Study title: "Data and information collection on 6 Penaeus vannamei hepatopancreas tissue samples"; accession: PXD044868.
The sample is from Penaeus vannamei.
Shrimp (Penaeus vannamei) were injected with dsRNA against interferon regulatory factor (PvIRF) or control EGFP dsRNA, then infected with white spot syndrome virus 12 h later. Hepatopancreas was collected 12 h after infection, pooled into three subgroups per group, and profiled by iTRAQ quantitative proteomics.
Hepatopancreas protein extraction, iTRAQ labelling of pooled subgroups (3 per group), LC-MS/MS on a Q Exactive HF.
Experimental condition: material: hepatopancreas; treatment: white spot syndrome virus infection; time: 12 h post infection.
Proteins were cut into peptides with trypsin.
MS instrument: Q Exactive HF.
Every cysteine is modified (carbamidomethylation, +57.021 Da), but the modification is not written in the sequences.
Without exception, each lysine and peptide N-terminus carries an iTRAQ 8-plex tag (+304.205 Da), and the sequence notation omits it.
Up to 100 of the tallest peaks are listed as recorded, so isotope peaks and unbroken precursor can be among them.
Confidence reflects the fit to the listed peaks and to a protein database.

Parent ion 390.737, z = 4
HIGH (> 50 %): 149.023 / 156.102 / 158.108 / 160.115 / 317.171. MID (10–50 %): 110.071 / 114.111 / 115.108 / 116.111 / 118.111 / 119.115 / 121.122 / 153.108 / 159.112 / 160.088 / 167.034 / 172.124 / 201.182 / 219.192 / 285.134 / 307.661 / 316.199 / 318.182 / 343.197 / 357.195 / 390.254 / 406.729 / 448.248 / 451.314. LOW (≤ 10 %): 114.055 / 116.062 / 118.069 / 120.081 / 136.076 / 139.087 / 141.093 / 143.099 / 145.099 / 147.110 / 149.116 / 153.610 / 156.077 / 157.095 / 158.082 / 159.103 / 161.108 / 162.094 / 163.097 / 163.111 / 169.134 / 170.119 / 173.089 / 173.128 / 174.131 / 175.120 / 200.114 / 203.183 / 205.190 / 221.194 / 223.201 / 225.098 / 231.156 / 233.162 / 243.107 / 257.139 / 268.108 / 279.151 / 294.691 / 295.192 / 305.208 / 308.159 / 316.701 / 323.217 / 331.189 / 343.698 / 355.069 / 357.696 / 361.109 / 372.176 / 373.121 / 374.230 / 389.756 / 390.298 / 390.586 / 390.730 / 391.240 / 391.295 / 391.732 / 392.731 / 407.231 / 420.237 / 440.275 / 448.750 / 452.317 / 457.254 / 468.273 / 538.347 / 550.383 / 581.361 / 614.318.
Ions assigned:
y1 451.314
y2 550.383
b1 420.237
b2++ 279.151
b3 614.318
b3++ 307.661
b4++ 357.195
b5++ 406.729
b6++ 457.254
b6-H2O++ 448.248
Imm-H 110.071
intact tag 305.208
reporter 114.111
reporter 115.108
reporter 116.111
reporter 118.111
reporter 119.115
reporter 121.122
b3++ isotope 308.159
b4++ isotope 357.696
b5++ isotope 407.231
b6-H2O++ isotope 448.750
y1 isotope 452.317
Hits:
#1 DHGVVTPVK: near certain, 99%
Calculated monoisotopic mass: 1558.9293 Da | Backbone bonds with an ion: 8 of 8 | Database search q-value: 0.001 | Species: Penaeus vannamei | Observed mass: 1558.919 Da | Residues the ladder does not order: none